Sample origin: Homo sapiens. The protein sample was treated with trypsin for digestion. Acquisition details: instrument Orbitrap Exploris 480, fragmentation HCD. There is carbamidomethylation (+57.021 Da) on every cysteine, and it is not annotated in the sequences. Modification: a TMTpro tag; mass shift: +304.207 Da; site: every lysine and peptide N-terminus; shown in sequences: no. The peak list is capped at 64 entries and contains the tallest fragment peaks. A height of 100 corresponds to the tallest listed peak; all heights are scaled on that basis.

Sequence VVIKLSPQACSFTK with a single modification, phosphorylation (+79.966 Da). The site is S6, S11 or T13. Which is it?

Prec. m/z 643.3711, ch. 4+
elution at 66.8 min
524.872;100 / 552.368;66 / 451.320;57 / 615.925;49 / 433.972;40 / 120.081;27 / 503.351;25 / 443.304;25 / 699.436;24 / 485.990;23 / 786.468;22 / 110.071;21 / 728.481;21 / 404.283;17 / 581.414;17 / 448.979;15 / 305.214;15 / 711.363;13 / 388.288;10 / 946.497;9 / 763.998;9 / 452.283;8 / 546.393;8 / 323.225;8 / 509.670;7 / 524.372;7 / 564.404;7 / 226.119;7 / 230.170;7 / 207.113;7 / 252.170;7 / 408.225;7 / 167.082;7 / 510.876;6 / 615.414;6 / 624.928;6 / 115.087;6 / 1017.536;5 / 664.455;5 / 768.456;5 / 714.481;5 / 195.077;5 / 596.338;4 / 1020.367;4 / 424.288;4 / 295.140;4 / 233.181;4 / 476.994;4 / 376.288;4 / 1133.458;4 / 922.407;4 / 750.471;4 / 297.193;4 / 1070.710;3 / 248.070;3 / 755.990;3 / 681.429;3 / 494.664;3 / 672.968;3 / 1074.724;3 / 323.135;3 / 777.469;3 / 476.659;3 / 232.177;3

site: S6 | peptide: VVIKLS[Phospho]PQACSFTK. It is S6, and not S11, that fits y4 at 786.468, y5 at 946.497 and y6 at 1017.536. With the modification on S6 there is a fit to y2 at 552.368, y3 at 699.436 and y4 at 786.468; with it on T13 there is not.

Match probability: 99%
Labelled peaks: {"524.872": "b4^2", "552.368": "y2", "451.320": "y1", "615.925": "b6-H3PO4^2", "120.081": "imm(F)", "503.351": "b2", "699.436": "y3", "786.468": "y4", "728.481": "b8-H3PO4^2", "404.283": "b1", "581.414": "b5^2", "305.214": "intact tag", "946.497": "y5", "763.998": "b9-H3PO4^2", "546.393": "int IK", "226.119": "int PQ", "1017.536": "y6", "664.455": "b7-H3PO4^2", "768.456": "y4-H2O", "376.288": "a1", "248.070": "int CS", "681.429": "y3-H2O", "777.469": "b8^2"}